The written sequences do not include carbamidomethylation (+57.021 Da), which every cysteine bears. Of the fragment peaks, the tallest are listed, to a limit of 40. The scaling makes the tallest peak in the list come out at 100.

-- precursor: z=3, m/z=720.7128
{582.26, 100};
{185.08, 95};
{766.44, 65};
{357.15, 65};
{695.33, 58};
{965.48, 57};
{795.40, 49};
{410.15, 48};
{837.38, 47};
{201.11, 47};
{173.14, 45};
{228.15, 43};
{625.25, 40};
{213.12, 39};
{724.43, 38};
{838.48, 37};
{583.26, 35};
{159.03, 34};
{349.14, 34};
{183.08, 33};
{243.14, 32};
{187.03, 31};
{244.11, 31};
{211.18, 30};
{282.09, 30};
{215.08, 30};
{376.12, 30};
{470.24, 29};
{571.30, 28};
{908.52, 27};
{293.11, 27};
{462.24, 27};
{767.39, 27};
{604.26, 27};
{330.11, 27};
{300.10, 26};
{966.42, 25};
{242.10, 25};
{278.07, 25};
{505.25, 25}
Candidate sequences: unassigned
Observed mass: 2159.117 Da

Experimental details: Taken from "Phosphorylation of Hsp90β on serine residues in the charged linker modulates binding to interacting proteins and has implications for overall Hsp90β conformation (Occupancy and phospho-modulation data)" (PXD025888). Species sampled: Homo sapiens. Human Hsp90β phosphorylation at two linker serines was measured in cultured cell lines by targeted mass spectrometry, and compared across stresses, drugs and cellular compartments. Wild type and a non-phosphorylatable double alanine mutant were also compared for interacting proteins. Spectra were acquired on Orbitrap Fusion. Fragment m/z values are accurate only to about 0.5.